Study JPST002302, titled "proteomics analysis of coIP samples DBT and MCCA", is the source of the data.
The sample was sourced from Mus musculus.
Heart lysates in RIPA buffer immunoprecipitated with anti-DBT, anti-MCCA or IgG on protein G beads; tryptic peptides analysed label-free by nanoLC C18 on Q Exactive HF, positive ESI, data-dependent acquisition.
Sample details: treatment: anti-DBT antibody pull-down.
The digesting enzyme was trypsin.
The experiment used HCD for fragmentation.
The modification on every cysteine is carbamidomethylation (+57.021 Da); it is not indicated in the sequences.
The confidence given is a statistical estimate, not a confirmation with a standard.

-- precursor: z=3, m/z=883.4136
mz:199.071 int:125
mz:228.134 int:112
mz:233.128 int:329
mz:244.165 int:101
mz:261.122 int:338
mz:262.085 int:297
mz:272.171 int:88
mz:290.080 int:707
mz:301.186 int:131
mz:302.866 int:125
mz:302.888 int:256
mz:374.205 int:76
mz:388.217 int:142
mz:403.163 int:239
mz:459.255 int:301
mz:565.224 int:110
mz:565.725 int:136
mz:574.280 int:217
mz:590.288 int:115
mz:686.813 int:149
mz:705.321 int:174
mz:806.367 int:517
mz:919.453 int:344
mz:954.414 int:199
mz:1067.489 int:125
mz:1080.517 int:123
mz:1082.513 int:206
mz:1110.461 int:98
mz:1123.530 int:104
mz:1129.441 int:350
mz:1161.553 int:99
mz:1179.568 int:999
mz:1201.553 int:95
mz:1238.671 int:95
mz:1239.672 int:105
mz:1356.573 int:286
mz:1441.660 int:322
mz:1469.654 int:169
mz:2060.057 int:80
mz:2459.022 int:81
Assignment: CELSSSVQTDINLPYLTMDASGPK with a sodium ion in place of a proton (+21.982 Da); the site is not settled
Confidence: 0.90
Close rivals: n/a
Taxon: Mus musculus
Measured neutral mass: 2647.219 Da
Matched peaks:
mz:199.071 int:125 "unknown"
mz:228.134 int:112 "VQ internal"
mz:233.128 int:329 "PY-CO internal"
mz:244.165 int:101 "y2"
mz:261.122 int:338 "PY internal"
mz:262.085 int:297 "a2"
mz:272.171 int:88 "unknown"
mz:290.080 int:707 "b2"
mz:301.186 int:131 "y3"
mz:302.866 int:125 "unknown"
mz:302.888 int:256 "unknown"
mz:374.205 int:76 "LPY internal"
mz:388.217 int:142 "y4"
mz:403.163 int:239 "b3"
mz:459.255 int:301 "y5"
mz:565.224 int:110 "unknown"
mz:565.725 int:136 "unknown"
mz:574.280 int:217 "y6"
mz:590.288 int:115 "y11^2"
mz:686.813 int:149 "unknown"
mz:705.321 int:174 "y7"
mz:806.367 int:517 "y8"
mz:919.453 int:344 "y9"
mz:954.414 int:199 "unknown"
mz:1067.489 int:125 "unknown"
mz:1080.517 int:123 "unknown"
mz:1082.513 int:206 "y10"
mz:1110.461 int:98 "unknown"
mz:1123.530 int:104 "y21^2"
mz:1129.441 int:350 "b10"
mz:1161.553 int:99 "y11-H2O"
mz:1179.568 int:999 "y11"
mz:1201.553 int:95 "unknown"
mz:1238.671 int:95 "unknown"
mz:1239.672 int:105 "unknown"
mz:1356.573 int:286 "b12"
mz:1441.660 int:322 "a13"
mz:1469.654 int:169 "b13"
mz:2060.057 int:80 "unknown"
mz:2459.022 int:81 "unknown"